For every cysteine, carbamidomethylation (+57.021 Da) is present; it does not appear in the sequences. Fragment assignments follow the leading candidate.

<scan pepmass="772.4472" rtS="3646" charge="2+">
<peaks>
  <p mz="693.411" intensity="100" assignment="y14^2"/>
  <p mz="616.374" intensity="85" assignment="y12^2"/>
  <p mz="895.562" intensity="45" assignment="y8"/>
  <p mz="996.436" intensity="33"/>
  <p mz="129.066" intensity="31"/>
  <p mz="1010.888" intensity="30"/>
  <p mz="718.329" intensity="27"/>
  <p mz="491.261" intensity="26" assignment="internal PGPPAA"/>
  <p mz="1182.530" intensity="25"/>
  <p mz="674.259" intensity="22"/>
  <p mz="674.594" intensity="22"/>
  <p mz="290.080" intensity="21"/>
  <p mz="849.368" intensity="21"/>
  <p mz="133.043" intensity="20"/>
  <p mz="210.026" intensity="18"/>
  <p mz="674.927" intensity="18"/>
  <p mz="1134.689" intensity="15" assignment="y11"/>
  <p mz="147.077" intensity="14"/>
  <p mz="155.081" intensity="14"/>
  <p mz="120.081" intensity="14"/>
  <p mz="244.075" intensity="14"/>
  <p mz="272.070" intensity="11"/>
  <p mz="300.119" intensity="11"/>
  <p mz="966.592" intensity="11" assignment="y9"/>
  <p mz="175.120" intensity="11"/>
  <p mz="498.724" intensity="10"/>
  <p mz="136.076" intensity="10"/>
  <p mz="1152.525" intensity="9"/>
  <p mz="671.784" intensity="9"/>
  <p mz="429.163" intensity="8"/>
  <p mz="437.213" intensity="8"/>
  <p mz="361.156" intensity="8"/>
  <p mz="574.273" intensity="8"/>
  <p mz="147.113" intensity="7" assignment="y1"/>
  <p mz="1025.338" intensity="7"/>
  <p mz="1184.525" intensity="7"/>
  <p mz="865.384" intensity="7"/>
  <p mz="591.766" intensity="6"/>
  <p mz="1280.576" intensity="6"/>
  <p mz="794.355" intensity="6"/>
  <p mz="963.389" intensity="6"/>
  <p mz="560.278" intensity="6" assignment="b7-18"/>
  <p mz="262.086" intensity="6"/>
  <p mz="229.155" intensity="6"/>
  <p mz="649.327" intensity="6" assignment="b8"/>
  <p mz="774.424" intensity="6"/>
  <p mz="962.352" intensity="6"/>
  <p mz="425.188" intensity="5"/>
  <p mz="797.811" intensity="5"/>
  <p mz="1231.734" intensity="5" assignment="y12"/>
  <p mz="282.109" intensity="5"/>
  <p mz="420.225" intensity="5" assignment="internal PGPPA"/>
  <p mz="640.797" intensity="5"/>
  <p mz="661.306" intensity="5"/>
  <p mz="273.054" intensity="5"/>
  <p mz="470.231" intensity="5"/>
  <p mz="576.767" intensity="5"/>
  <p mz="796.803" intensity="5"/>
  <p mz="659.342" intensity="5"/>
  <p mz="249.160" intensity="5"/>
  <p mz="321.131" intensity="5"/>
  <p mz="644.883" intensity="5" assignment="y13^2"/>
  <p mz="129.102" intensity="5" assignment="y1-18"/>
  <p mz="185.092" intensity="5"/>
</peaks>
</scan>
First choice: ASPGPPAAPPTQLVLK (prob. 0.90)
Theoretical neutral mass: 1542.8770 Da
Error: +1.9 ppm
Cleavages seen: 7 of 15
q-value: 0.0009
Protein match: ubiquitinyl hydrolase 1 (Otud7a, A0ABK0LYK0)
Residues: 719-734
Protein's organism: Rattus norvegicus
Stretches of unproven order: A1-S2, P6-A7, P9-L15

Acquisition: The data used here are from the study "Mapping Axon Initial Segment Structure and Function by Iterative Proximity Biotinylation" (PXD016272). The sample was prepared from Rattus norvegicus. The sample: strain: Sprague-Dawley; material: primary hippocampal neurons; extract: streptavidin pull-down of biotinylated proteins. Enzyme used for proteolysis: trypsin. Ion dissociation was performed by HCD.